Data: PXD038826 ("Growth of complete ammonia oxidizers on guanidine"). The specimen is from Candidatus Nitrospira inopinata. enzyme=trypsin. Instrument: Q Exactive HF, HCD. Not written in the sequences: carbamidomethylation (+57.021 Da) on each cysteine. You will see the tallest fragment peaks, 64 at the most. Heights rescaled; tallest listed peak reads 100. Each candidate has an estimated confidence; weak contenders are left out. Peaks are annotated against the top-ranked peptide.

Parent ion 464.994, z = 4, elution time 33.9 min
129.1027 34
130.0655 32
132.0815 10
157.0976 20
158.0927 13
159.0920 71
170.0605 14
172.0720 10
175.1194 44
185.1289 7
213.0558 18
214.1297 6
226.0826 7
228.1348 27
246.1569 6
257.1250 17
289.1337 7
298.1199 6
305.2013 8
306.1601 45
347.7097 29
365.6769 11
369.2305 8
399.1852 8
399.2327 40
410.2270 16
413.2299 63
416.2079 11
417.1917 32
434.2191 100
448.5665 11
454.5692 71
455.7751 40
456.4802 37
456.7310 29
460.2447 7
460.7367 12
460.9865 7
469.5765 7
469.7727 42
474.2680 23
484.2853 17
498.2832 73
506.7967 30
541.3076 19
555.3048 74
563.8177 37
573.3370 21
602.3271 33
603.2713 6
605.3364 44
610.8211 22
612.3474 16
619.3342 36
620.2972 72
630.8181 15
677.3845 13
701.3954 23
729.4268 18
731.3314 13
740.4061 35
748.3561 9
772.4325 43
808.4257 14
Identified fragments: 175.12 y1, 306.16 y2, 434.22 y3, 620.30 y4, 748.36 y5, 214.13 b3++, 347.71 b6++, 413.23 b7++, 469.77 b8++, 498.28 b9++, 555.30 b10++, 619.33 b11++, 158.09 y1-NH3, 289.13 y2-NH3, 416.21 y3-H2O, 417.19 y3-NH3, 603.27 y4-NH3, 731.33 y5-NH3, 410.23 b3-NH3, 677.38 b6-NH3, 808.43 b7-NH3, 610.82 b11-NH3++, 460.74 parent-NH3++++, 172.07 int GN, 159.09 imm W, 460.99 parent-NH3++++ isotope
Assignment: RRNPLGMLGNQWQMR
Posterior probability: 99%
Mods: none
Chemical formula: C78H129N29O20S2
Calculated mass: 1855.9410 Da
Intensity explained: 50%
Bonds covered: 10 of 14
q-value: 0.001
Source protein: Alpha/beta hydrolase (NITINOP_0059, A0A0S4KKT2)
Protein positions: 363-377
Precursor neutral mass: 1855.947 Da